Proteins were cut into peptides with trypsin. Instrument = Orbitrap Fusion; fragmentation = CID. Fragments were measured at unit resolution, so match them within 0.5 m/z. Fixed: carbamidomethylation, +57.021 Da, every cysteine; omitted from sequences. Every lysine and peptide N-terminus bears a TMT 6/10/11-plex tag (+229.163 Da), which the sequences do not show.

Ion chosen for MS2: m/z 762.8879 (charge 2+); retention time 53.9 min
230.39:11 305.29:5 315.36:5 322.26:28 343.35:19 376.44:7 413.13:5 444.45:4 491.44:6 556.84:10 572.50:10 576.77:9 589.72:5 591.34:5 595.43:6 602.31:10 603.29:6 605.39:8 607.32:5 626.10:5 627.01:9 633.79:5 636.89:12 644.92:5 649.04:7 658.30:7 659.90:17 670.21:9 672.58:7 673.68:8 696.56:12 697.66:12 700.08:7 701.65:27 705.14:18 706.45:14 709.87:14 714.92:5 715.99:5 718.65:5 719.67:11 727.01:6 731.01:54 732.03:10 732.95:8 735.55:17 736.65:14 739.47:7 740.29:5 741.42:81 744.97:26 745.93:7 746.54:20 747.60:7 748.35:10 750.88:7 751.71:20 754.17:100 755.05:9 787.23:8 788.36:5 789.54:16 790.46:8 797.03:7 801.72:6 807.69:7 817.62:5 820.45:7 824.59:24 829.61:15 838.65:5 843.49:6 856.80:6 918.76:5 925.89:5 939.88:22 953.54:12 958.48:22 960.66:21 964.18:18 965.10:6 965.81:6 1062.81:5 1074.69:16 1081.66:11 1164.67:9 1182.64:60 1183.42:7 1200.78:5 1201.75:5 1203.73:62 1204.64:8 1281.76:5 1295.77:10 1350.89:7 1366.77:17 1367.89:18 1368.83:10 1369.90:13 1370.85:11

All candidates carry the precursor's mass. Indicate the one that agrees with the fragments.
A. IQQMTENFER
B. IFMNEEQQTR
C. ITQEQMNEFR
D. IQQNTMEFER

C
b and y ions that find a matching peak: 6 for A, 6 for B, 17 for C and 5 for D.

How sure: 0.99
Peak labels:
mz,ion
305.29,y2-NH3
315.36,a1
322.26,y2
343.35,b1
444.45,b2
572.50,b3
696.56,y5
701.65,b4
754.17,p-H2O^2
824.59,y6
829.61,b5
953.54,y7
960.66,b6
1074.69,b7
1081.66,y8
1164.67,y9-H2O
1182.64,y9
1203.73,b8
1204.64,b8 M+1
1350.89,b9